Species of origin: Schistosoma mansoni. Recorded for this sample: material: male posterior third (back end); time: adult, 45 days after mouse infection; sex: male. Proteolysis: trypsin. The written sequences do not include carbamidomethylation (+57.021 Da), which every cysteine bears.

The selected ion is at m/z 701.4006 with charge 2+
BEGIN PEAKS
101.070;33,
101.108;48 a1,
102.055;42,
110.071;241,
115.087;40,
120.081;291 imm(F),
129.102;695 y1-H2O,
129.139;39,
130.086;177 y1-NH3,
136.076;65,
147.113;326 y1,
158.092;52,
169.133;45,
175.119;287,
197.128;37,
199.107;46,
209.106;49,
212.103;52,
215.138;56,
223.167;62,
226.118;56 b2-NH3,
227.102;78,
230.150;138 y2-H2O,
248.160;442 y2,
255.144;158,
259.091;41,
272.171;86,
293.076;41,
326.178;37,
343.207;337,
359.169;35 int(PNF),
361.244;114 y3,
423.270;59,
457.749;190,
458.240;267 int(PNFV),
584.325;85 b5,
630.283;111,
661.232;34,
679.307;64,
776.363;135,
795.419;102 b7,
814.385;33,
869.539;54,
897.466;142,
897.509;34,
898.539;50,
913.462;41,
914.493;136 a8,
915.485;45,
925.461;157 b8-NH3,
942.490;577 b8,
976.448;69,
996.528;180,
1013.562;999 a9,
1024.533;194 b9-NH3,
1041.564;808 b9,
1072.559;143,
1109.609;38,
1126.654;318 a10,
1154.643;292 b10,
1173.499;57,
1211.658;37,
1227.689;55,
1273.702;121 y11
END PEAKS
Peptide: KNANRPNFVITK (confident)
Mods: none
Monoisotopic mass: 1400.7888 Da
Precursor error: -1.6 ppm
Cleavages seen: 7 of 11
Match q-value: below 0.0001
Order not shown by the fragments: N2-R5, P6-N7